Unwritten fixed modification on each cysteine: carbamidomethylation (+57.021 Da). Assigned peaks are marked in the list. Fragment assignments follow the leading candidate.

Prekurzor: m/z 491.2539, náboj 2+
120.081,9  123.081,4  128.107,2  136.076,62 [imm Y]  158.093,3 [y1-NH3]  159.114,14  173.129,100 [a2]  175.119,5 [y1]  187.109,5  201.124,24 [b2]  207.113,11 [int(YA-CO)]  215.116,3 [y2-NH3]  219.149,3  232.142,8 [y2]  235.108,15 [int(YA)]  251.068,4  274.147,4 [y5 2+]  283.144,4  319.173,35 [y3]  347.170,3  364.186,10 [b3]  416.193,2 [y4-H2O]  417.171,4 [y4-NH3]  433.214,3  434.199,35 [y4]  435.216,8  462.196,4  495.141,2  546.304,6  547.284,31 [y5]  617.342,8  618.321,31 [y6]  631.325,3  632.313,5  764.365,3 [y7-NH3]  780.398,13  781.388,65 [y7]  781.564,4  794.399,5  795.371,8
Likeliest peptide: SIYAIN(deam)SGR, confident
Formula: C42H68N12O15 | Precursor error: +0.5 ppm | Cleavages seen: 7 of 8 | From protein: Glucoamylase (glaA, P36914) | Protein positions: 313-321 | Residues whose order the peaks leave open: S1-I2

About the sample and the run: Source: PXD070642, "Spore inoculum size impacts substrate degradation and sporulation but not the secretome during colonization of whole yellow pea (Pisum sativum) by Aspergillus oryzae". Species listed for the study: Lathyrus oleraceus and Aspergillus oryzae RIB40. Protein digestion was performed with trypsin. What were the spectra measured on? Orbitrap Exploris 480.